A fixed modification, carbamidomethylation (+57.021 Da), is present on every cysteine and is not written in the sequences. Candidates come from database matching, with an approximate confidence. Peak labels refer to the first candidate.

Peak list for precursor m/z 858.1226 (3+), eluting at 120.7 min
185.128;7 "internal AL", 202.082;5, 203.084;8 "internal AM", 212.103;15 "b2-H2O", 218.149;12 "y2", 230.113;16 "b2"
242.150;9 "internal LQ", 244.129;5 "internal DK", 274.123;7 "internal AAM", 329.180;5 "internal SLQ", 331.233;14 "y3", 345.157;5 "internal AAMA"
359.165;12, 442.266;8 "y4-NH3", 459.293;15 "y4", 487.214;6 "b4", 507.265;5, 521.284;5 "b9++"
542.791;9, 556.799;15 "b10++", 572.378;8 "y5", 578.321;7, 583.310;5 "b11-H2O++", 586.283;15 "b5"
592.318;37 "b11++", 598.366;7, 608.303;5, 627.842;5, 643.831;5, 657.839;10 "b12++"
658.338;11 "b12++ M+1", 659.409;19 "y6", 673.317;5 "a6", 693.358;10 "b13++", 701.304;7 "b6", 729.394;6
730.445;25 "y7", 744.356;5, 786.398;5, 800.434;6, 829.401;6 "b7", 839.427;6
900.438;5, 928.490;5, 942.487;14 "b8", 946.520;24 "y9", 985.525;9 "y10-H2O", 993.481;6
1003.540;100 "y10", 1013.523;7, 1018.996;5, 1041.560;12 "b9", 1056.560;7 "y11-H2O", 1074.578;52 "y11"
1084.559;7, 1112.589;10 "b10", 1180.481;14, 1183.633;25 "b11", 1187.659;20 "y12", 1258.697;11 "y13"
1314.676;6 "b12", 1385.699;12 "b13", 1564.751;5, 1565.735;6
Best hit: TQEQVDKIVAAMALAGSEASLQLAK
Match confidence: 0.99
Lower-ranked matches: n/a
Modified residues: none
Formula: C110H190N30O38S
Monoisotopic mass: 2571.3578 Da
Mass error: -4.6 ppm
Matched intensity: 81%
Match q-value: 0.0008
Protein: Aldehyde-alcohol dehydrogenase (adhE, A0AAX1K2M4)
Species: Streptococcus mutans
Measured neutral mass: 2571.346 Da
Termini: one end was not made by the enzyme

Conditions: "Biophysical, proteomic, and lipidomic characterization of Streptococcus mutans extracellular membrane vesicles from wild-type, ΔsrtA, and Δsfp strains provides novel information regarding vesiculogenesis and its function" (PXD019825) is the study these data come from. The biological material was derived from Streptococcus mutans serotype C. Conditions of this sample: material: cytoplasmic membrane; medium: Terleckyj defined medium; genotype: srtA deletion. The protein sample was treated with trypsin for digestion. Note that the instrument was Q Exactive HF.